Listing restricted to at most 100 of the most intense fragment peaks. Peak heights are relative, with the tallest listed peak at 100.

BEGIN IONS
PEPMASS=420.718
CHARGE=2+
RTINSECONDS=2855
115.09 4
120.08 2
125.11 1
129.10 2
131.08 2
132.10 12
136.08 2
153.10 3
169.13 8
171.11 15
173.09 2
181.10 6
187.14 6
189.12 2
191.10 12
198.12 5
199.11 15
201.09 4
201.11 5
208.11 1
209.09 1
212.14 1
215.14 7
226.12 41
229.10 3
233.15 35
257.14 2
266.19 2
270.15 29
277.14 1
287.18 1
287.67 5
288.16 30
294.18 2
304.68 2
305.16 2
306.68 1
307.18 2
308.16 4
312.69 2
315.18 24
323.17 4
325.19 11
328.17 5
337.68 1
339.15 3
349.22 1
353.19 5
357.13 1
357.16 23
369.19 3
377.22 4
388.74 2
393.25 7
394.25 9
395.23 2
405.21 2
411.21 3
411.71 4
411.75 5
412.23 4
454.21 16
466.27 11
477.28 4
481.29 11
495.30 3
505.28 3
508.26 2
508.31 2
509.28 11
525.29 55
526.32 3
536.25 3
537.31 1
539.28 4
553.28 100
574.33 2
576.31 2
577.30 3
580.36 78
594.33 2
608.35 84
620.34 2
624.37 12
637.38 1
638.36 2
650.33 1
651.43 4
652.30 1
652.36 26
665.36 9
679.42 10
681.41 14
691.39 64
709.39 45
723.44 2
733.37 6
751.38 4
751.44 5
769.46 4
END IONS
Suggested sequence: MPQPVPTA, probability 99%
Theoretical neutral mass: 839.4211 Da; Bond coverage: 7 of 7; Protein match: Small ribosomal subunit protein uS3 (RPS3, P23396); Organism: Homo sapiens; Neutral mass: 839.421 Da; Order not shown by the fragments: none
Matched peaks: y2-H2O = 173.09, y2 = 191.10, a2 = 201.11, b2 = 229.10, y3-H2O = 270.15, y3 = 288.16, internal-PVP = 294.18, internal-PQP = 323.17, internal-QPV = 325.19, b3-H2O = 339.15, b3 = 357.16, internal-PVPT = 395.23, p-H2O++ = 411.71, b4 = 454.21, y5-H2O = 466.27, a5 = 525.29, b5-NH3 = 536.25, b5 = 553.28, y6-H2O = 594.33, internal-PQPVPT = 620.34, b6 = 650.33, y7 = 709.39, b7-H2O = 733.37, b7 = 751.38

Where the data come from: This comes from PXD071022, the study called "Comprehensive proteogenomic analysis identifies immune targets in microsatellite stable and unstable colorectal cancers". The sample was sourced from Homo sapiens. The analysis was done without digesting the sample with a protease. The instrument was Orbitrap Ascend.